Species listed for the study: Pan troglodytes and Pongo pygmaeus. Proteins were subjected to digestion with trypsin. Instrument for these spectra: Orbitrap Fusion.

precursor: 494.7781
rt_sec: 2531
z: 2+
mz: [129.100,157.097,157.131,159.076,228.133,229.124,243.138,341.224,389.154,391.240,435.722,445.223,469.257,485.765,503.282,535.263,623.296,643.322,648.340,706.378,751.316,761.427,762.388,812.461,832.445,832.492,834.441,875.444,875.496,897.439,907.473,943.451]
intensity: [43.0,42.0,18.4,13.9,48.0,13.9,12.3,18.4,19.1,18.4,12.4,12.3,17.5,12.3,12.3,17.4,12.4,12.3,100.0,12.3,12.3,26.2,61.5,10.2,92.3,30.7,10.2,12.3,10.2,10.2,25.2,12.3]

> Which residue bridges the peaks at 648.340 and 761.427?
The step is 113.087; leucine or isoleucine (L/I) has residue mass 113.084 and matches it.

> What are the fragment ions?
129.100,a2
157.097,b2
228.133,b3
341.224,b4
485.765,parent-18^2
535.263,y4
648.340,y5
761.427,y6
832.445,y7

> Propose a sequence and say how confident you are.
GVALLC(cam)DIK
Confidence in the match: fairly confident, 95%

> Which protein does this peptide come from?
DNAH8 isoform 1 (CK820_G0007136, A0A2J8NZF7, Pan troglodytes), residues 4699 to 4707 (other genes whose proteins hold it: 1).

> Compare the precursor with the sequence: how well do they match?
Taking 494.7784 as the calculated m/z, the error equals -0.7 ppm.